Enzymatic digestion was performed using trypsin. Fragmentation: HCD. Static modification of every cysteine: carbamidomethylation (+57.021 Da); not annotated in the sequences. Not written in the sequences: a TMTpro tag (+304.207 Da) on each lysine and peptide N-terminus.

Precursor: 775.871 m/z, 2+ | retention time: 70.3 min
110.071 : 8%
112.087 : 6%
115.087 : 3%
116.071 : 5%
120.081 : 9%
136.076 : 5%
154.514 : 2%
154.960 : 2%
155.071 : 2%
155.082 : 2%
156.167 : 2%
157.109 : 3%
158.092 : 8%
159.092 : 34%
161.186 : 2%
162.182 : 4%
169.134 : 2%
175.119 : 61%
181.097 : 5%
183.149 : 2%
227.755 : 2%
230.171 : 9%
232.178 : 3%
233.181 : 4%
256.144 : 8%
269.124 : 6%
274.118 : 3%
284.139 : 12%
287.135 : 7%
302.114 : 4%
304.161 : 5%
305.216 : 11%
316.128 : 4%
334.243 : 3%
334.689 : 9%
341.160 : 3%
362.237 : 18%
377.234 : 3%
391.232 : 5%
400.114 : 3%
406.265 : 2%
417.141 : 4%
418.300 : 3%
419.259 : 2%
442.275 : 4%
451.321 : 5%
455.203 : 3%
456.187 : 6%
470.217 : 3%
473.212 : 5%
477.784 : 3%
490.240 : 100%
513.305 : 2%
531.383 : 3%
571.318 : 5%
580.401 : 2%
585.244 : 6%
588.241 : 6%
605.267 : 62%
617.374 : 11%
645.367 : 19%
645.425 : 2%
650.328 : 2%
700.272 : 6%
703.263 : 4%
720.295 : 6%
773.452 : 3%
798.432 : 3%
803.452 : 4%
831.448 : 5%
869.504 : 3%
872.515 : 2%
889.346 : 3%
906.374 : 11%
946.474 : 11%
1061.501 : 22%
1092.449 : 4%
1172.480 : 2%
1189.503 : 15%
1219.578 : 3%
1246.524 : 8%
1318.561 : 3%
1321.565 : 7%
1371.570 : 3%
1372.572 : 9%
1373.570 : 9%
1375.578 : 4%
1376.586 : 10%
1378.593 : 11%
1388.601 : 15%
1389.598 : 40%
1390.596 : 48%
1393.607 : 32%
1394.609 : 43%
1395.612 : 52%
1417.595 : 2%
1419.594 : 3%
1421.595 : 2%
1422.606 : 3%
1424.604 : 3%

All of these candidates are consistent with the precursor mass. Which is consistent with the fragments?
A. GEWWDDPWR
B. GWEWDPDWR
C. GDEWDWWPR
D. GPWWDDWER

Best fit: D
Matches among the b and y ions: 3 for A, 3 for B, 3 for C and 13 for D.

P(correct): 99%
Fragment matches:
  112.087 immonium R-NH3
  157.109 y1-H2O
  158.092 y1-NH3
  159.092 immonium W
  175.119 y1
  256.144 int PW-CO
  274.118 int WD-CO
  284.139 int PW
  287.135 y2-NH3
  302.114 int WD
  304.161 y2
  305.216 whole tag
  316.128 int WE
  334.243 a1
  362.237 b1
  417.141 int WDD
  470.217 int PWW
  473.212 y3-NH3
  490.240 y3
  585.244 int PWWD
  588.241 y4-NH3
  605.267 y4
  617.374 a3
  645.367 b3
  700.272 int PWWDD
  703.263 y5-NH3
  720.295 y5
  803.452 a4
  831.448 b4
  889.346 y6-NH3
  906.374 y6
  946.474 b5
  1061.501 b6
  1092.449 y7
  1172.480 y8-NH3
  1189.503 y8